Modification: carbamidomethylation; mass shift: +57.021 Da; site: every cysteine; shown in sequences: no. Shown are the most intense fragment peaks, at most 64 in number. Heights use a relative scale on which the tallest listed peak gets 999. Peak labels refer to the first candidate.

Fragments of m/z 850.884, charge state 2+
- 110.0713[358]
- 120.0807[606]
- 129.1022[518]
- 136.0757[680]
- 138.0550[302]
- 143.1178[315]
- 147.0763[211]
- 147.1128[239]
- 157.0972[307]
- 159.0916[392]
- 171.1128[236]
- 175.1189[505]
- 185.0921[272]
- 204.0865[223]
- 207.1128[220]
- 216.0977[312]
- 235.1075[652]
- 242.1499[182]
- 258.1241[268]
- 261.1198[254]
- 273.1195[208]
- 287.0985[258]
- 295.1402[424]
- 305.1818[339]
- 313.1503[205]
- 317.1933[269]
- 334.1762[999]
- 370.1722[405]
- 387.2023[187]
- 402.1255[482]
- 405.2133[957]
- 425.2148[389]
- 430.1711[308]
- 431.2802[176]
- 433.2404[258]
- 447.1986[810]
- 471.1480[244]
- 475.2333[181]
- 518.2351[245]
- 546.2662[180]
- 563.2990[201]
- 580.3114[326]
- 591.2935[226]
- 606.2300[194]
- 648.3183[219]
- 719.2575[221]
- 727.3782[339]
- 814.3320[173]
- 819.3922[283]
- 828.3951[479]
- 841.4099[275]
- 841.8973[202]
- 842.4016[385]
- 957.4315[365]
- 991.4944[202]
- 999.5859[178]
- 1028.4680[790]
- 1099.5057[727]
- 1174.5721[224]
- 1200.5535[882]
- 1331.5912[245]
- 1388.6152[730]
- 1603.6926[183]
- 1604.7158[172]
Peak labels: 120.08 -> immonium F, 129.10 -> y1-H2O, 147.11 -> y1, 157.10 -> a2, 185.09 -> b2, 273.12 -> internal SQG, 295.14 -> b3-H2O, 305.18 -> y3, 313.15 -> b3, 370.17 -> b4, 433.24 -> y4, 580.31 -> y5, 727.38 -> y6, 842.40 -> y7, 957.43 -> y8, 1028.47 -> y9, 1099.51 -> y10, 1200.55 -> y11, 1331.59 -> y12, 1388.62 -> y13, 1603.69 -> y15
Best match: PSQGMTAADDFFQGTK 0.99
Mods: none; Molecular formula: C73H109N19O26S; Share of listed intensity explained: 38%; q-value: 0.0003

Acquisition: Derived from Bos taurus. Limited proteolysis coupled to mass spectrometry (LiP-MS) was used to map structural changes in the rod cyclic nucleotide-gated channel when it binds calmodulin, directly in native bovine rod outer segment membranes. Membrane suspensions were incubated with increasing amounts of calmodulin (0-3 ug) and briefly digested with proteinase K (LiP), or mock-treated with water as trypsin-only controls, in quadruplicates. The sample: material: rod outer segment membranes. Proteolytic enzyme: trypsin. The instrument was Orbitrap Exploris 480, and the fragmentation method was HCD.